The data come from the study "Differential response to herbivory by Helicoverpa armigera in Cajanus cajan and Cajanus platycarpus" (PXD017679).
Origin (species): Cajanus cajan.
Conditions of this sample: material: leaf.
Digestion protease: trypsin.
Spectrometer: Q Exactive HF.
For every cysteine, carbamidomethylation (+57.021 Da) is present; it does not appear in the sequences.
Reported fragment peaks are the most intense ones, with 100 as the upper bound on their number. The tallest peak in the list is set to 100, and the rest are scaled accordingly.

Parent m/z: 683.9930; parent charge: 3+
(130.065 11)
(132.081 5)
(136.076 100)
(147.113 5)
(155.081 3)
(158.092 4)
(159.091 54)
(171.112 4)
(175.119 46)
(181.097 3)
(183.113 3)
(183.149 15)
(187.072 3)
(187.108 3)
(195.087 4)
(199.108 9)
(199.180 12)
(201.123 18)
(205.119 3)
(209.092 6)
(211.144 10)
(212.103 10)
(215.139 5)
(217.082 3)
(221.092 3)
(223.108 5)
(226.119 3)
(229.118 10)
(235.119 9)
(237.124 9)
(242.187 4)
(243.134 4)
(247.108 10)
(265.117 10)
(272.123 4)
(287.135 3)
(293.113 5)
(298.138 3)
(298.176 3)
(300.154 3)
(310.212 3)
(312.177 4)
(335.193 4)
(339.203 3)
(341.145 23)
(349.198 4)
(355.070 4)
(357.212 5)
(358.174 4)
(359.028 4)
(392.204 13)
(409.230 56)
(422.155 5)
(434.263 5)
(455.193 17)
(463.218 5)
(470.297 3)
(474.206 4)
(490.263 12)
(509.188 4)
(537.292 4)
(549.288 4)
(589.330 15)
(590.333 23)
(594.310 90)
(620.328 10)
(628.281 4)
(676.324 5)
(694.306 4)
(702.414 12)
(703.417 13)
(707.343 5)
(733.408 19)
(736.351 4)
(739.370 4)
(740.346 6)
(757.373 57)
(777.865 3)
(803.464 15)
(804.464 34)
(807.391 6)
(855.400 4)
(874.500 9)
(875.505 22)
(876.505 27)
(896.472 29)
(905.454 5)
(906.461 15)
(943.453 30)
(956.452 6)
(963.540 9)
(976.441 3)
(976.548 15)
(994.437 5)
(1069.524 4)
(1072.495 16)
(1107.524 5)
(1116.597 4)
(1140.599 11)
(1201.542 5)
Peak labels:
| m/z | ion |
|---|---|
| 175.12 | y1+ +R |
| 312.18 | y2+ +H |
| 409.23 | y3+ +P |
| 205.12 | y3++ |
| 537.29 | y4+ +Q |
| 594.31 | y5+ +G |
| 757.37 | y6+ +Y |
| 943.45 | y7+ +W |
| 1072.50 | y8+ +E |
| 1201.54 | y9+ +E |
| 242.19 | b2+ +LK |
| 357.21 | b3+ +D |
| 470.30 | b4+ +I |
| 1107.52 | b9+ |
| 158.09 | y1-NH3+ |
| 392.20 | y3-NH3+ |
| 740.35 | y6-NH3+ |
| 339.20 | b3-H2O+ |
| 183.11 | internal IS-H2O |
| 201.12 | internal IS |
| 217.08 | internal SE |
| 221.09 | internal YG |
| 226.12 | internal QP |
| 229.12 | internal DI |
| 235.12 | internal PH |
| 265.12 | internal EY-CO |
| 293.11 | internal EY |
| 422.16 | internal EYE |
| 509.19 | internal SEYE |
| 136.08 | Y immonium |
| 159.09 | W immonium |
Likeliest peptide: LKDISEYEEWYGQPHR, probability 99%
Mods: none | Error: -1.0 ppm | Intensity explained: 50% | Bonds covered: 12 of 15 | Order not fixed by the main ion series: L1-K2, S5-Y7